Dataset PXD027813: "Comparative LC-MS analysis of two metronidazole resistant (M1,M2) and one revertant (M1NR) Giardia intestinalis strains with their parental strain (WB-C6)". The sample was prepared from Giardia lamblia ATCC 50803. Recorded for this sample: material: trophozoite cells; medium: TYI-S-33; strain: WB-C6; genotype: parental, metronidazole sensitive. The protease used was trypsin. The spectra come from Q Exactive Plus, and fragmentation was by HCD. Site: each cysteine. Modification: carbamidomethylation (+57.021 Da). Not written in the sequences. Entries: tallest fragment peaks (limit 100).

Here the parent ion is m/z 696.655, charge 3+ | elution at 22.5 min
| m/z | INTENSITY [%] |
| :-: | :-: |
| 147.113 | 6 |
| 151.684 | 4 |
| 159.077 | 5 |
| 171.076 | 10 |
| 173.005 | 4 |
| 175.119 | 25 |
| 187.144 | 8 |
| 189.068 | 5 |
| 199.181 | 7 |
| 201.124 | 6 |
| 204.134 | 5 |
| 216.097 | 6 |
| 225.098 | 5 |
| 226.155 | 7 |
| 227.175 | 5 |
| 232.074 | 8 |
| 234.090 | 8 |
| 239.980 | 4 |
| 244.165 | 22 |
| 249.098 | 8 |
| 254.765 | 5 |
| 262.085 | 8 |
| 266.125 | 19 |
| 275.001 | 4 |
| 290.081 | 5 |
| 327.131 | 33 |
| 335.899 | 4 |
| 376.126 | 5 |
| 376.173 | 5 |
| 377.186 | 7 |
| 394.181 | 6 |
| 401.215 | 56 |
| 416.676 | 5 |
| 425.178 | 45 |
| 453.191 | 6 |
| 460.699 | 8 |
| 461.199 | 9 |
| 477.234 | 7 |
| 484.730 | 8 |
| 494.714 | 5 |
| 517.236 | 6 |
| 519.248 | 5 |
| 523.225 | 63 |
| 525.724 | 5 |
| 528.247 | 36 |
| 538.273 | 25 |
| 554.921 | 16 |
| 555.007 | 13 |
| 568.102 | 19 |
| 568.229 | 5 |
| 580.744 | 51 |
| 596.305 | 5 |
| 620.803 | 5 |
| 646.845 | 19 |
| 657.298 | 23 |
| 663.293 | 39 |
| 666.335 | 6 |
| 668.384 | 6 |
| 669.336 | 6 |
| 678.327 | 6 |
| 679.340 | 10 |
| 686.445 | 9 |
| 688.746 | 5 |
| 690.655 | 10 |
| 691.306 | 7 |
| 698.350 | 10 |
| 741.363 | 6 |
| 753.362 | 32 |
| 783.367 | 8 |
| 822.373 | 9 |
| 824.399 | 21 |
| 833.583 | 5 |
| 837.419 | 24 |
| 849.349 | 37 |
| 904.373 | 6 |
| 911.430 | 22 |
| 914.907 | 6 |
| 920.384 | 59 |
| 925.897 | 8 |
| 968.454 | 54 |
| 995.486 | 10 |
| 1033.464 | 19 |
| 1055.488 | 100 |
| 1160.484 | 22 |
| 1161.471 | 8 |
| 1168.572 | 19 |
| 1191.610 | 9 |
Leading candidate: HQQEPNDALSGSASQHPER (0.99)
Modifications: none; Chemical formula: C84H130N30O33; Matched intensity: 58%; Bond coverage: 14 of 18; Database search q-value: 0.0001; Protein match: Uncharacterized protein (GL50803_0016266, A8BS92); Residues: 47-65; Stretches of unproven order: H1-Q2, P5-D7, P17-E18
Annotated peaks:
| m/z | ion |
|---|---|
| 175.12 | y1 |
| 401.22 | y3 |
| 538.27 | y4 |
| 666.34 | y5 |
| 753.36 | y6 |
| 377.19 | y6²⁺ |
| 824.40 | y7 |
| 911.43 | y8 |
| 968.45 | y9 |
| 484.73 | y9²⁺ |
| 1055.49 | y10 |
| 528.25 | y10²⁺ |
| 1168.57 | y11 |
| 783.37 | y15²⁺ |
| 266.13 | b2 |
| 394.18 | b3 |
| 523.23 | b4 |
| 849.35 | b7 |
| 425.18 | b7²⁺ |
| 920.38 | b8 |
| 460.70 | b8²⁺ |
| 1033.46 | b9 |
| 517.24 | b9²⁺ |
| 249.10 | b2-NH3 |
| 376.17 | b3-H2O |
| 690.66 | precursor-H2O³⁺ |
| 159.08 | SA internal |
| 201.12 | LS internal |
| 216.10 | SQ internal |
| 327.13 | PND internal |